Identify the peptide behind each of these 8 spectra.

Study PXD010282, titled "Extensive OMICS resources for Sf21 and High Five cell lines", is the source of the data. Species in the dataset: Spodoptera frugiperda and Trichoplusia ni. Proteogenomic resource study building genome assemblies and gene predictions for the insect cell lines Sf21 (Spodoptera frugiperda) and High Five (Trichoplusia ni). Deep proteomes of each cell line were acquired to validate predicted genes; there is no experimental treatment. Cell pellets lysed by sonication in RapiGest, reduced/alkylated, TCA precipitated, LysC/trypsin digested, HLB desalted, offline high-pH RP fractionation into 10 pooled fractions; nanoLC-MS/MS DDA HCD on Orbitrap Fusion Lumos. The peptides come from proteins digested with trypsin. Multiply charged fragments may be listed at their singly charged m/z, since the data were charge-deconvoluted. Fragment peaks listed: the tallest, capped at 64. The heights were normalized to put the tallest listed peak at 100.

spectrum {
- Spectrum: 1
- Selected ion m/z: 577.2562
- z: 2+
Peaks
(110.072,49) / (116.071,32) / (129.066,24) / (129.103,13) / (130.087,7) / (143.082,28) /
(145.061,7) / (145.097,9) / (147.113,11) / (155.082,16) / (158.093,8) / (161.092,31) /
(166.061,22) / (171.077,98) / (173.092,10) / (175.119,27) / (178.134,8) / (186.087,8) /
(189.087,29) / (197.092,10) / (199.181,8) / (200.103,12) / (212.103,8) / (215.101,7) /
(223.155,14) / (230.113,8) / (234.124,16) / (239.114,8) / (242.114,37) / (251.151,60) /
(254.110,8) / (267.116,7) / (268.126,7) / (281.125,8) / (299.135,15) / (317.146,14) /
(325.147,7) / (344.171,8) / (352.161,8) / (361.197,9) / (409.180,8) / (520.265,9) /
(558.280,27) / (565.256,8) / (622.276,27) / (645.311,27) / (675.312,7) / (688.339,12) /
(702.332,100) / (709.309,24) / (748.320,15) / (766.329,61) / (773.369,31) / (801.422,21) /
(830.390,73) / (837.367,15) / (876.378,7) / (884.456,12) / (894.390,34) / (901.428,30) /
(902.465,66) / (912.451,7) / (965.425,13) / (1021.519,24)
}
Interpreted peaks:
y1 175.119
y2 361.197
y4 565.256
y5 622.276
y6 709.309
y7 766.329
y8 837.367
y9 894.390
y10 965.425
b2 189.087
b4 317.146
y1-NH3 158.093
y2-NH3 344.171
y5-CH4SO 558.280
y6-CH4SO 645.311
y7-CH4SO 702.332
y7-H2O 748.320
y8-CH4SO 773.369
y9-CH4SO 830.390
y9-H2O 876.378
y10-CH4SO 901.428
b2-H2O 171.077
b3-H2O 242.114
b4-H2O 299.135
a2 161.092
int GAG 186.087
int AGA 200.103
int TAG-H2O 212.103
int TAG 230.113
Interpretation: STAGAGSGGM(ox)WR
Probability: 0.99
Source protein: Protein transport protein Sec61 subunit beta (LOC118272987, A0A2H1VHW2) | Stretches of unproven order: S1-T2, G9-M10

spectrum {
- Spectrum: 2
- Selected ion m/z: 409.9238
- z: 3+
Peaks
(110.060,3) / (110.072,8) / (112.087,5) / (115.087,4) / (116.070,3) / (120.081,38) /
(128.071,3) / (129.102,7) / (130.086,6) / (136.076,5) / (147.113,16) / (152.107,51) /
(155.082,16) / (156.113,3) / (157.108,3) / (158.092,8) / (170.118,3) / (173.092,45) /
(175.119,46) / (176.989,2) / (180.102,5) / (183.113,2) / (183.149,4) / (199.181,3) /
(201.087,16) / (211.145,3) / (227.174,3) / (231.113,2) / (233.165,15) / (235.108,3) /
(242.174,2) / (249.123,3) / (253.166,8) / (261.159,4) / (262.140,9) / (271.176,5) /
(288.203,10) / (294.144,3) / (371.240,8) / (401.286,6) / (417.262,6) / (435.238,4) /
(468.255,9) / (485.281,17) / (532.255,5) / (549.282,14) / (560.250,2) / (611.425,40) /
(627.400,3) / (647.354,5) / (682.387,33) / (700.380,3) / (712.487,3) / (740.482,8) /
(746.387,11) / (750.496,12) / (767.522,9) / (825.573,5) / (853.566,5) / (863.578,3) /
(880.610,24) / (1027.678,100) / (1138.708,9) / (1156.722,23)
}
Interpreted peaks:
y1 175.119
y2 288.203
y3 401.286
y5 611.425
y6 767.522
y7 880.610
y8 1027.678
y9 1156.722
b2 201.087
y1-H2O 157.108
y1-NH3 158.092
y2-NH3 271.176
y6-NH3 750.496
y7-NH3 863.578
y9-H2O 1138.708
a2 173.092
int PI-CO 183.149
int IL-CO 199.181
int PI 211.145
int IL 227.174
int FL-CO 233.165
int FL 261.159
int FLR 417.262
immonium R-NH3 112.087
immonium F 120.081
Interpretation: AEFLRPILLR
Probability: 0.99
Source protein: Uncharacterized protein LOC118276548 (LOC118276548, A0A9R0DF67) | Stretches of unproven order: P6-I7

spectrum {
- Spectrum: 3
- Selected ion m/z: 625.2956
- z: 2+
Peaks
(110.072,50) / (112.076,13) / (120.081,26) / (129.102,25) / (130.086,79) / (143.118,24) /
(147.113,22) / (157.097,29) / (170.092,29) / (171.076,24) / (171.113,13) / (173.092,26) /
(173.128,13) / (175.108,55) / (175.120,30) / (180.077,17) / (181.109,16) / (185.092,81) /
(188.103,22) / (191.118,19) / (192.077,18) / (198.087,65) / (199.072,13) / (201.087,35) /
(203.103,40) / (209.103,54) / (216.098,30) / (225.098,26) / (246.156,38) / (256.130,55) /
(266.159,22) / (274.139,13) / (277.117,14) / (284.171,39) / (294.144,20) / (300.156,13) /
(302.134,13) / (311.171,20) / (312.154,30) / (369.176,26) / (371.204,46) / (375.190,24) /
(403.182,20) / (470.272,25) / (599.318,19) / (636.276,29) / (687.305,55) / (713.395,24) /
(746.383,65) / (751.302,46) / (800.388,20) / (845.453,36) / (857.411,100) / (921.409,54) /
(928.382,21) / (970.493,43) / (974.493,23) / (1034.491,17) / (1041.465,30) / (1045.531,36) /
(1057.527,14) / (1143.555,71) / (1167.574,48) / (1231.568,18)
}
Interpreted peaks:
y1 175.120
y2 246.156
y5 636.276
y6 751.302
y8 921.409
y9 1034.491
b2 216.098
y6-CH4SO 687.305
y7-CH4SO 800.388
y8-CH4SO 857.411
y9-CH4SO 970.493
y10-CH4SO 1057.527
b2-H2O 198.087
b2-NH3 199.072
b3-H2O 311.171
b3-NH3 312.154
b4-NH3 369.176
a2 188.103
Interpretation: QSIGLDNM(ox)EAR
Probability: 0.99
Stretches of unproven order: Q1-S2, G4-L5, N7-E9

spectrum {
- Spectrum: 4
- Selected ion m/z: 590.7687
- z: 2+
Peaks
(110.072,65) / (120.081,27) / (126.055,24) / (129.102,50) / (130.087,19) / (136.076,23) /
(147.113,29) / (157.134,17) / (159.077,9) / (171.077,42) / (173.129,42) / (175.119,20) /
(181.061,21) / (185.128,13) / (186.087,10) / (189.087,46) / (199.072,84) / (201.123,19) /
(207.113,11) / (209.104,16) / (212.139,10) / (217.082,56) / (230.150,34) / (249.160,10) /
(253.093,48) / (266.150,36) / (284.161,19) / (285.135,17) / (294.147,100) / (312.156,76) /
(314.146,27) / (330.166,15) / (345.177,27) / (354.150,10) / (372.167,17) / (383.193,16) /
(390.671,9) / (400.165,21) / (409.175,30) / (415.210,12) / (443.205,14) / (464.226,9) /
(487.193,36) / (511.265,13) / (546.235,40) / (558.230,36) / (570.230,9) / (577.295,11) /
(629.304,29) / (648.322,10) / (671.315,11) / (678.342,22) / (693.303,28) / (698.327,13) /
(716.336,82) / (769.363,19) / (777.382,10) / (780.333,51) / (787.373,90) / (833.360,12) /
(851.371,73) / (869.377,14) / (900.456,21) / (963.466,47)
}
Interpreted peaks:
y1 147.113
y2 294.147
y3 409.175
y4 546.235
y5 693.303
y6 780.333
y6++ 390.671
y7 851.371
b2 217.082
b3 330.166
y1-H2O 129.102
y1-NH3 130.087
y2-CH4SO 230.150
y3-CH4SO 345.177
y5-CH4SO 629.304
y6-CH4SO 716.336
y7-CH4SO 787.373
y7-H2O 833.360
y8-CH4SO 900.456
b2-H2O 199.072
b3-H2O 312.156
b4-H2O 383.193
b8-H2O 869.377
a2 189.087
int LA-CO 157.134
int AS 159.077
int SL-CO 173.129
int LA 185.128
int SL 201.123
int HD 253.093
int FH 285.135
int SFH 372.167
int FHD 400.165
int ASFH 443.205
int SFHD 487.193
immonium H 110.072
immonium F 120.081
Interpretation: ESLASFHDM(ox)K
Probability: 0.99
Stretches of unproven order: E1-S2

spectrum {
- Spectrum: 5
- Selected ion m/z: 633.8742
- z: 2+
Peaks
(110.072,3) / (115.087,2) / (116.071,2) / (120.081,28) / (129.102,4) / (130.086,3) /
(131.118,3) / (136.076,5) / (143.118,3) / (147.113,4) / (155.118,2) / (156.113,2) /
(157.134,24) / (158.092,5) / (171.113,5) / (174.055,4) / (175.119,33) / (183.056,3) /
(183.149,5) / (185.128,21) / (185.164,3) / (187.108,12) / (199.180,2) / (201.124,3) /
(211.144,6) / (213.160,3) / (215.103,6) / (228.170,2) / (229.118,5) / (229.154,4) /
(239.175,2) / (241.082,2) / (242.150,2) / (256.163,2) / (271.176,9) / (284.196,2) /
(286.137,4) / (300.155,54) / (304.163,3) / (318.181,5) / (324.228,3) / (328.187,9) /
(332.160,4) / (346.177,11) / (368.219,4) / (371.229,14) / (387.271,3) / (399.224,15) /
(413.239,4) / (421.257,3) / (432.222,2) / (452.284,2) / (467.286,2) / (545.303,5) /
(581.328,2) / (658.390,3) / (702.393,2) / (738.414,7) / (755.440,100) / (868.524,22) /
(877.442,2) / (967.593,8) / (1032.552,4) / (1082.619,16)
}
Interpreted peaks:
y1 175.119
y2 304.163
y3 432.222
y4 545.303
y5 658.390
y6 755.440
y7 868.524
y8 967.593
y9 1082.619
b2 185.128
b3 300.155
b4 399.224
y1-NH3 158.092
y6-NH3 738.414
a2 157.134
a4 371.229
int LP-CO 183.149
int VL-CO 185.164
int DV-CO 187.108
int LD-CO 201.124
int LP 211.144
int VL 213.160
int DV 215.103
int LD 229.118
int LQ 242.150
int LPL 324.228
int LDV 328.187
int PLLQ 452.284
int PLLQE 581.328
Interpretation: ALDVLPLLQER
Probability: 0.99
Stretches of unproven order: A1-L2

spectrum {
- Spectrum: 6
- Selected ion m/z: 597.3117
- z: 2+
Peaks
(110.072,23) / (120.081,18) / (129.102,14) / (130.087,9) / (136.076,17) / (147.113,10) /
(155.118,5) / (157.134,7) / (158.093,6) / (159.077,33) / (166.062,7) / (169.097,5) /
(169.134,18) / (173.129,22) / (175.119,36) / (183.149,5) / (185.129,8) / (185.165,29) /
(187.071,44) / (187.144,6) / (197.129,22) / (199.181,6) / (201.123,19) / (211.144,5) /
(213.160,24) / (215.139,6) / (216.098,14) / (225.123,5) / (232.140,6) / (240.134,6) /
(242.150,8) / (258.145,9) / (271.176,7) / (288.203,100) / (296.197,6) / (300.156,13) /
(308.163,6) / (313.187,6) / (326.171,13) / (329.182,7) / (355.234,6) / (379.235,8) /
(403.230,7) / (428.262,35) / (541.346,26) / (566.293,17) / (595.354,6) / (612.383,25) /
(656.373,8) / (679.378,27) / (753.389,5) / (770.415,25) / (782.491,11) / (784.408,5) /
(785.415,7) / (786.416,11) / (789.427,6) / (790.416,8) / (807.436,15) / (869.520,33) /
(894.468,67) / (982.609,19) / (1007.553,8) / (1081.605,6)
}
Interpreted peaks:
y1 175.119
y2 288.203
y3 403.230
y4 566.293
y5 679.378
y6 807.436
y7 894.468
y8 1007.553
b2 187.071
b3 300.156
y1-NH3 158.093
y2-NH3 271.176
y6-H2O 789.427
y6-NH3 790.416
a2 159.077
int AL-CO 157.134
int LS-CO 173.129
int AL 185.129
int LS 201.123
int SQ 216.098
int QL 242.150
int LSQ 329.182
immonium Y 136.076
Interpretation: DALSQLYDLR
Probability: 0.99
Stretches of unproven order: D1-A2

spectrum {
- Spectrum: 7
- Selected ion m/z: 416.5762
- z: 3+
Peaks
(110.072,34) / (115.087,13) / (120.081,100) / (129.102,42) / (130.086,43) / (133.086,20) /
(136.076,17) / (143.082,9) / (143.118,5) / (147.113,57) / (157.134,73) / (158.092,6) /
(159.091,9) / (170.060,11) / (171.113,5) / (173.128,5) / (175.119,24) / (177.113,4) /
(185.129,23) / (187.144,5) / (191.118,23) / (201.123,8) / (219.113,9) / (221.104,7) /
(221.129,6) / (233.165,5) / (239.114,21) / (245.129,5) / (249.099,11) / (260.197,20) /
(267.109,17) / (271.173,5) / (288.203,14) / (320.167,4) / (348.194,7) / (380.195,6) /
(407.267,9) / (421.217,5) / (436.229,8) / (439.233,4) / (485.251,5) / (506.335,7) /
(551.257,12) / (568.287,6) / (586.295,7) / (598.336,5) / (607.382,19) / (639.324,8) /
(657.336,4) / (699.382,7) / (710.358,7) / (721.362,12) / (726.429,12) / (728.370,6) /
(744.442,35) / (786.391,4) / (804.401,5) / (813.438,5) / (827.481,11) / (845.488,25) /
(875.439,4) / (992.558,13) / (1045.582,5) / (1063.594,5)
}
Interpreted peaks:
y1 147.113
y2 260.197
y3 407.267
y4 506.335
y5 607.382
y6 744.442
y7 845.488
y8 992.558
y9 1063.594
b2 185.129
y1-H2O 129.102
y1-NH3 130.086
y6-H2O 726.429
y7-H2O 827.481
y9-H2O 1045.582
a2 157.134
int AA-CO 115.087
int AA 143.082
int TV-CO 173.128
int AF-CO 191.118
int TV 201.123
int AF 219.113
int TH-H2O 221.104
int TH 239.114
int TVF 348.194
int THTV 439.233
int HTVF 485.251
immonium H 110.072
immonium F 120.081
Interpretation: LAAFTHTVFLK
Probability: 0.99
Stretches of unproven order: L1-A2

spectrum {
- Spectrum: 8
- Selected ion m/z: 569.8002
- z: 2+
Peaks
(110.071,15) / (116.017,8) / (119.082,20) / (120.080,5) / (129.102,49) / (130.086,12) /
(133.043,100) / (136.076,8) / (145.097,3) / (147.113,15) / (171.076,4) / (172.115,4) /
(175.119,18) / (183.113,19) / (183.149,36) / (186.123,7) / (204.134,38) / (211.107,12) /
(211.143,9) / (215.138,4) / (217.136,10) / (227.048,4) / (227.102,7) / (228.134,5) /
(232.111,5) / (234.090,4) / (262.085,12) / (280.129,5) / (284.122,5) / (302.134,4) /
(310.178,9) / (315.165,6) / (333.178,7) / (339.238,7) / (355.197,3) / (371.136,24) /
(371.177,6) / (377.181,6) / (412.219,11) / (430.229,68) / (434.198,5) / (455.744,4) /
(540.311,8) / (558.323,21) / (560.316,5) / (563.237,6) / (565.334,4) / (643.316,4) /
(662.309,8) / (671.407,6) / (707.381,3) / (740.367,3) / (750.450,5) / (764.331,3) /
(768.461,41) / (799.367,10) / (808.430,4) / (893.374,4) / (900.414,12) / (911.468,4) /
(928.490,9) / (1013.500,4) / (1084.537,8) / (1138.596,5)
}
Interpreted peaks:
y1 147.113
y2 204.134
y3 333.178
y4 430.229
y5 558.323
y6 671.407
y7 768.461
y8 928.490
b2 211.107
b3 371.136
y1-H2O 129.102
y1-NH3 130.086
y2-H2O 186.123
y3-H2O 315.165
y4-H2O 412.219
y5-H2O 540.311
y7-H2O 750.450
y8-NH3 911.468
y8-H2O++ 455.744
a2 183.113
precursor 1138.596
int PEG 284.122
int PIK 339.238
int KPE 355.197
int C(cam)PI 371.177
int PIKPE 565.334
immonium C(cam) 133.043
Interpretation: (pyro)-QVC(cam)PIKPEGK
Probability: 0.99
Stretches of unproven order: Q1-V2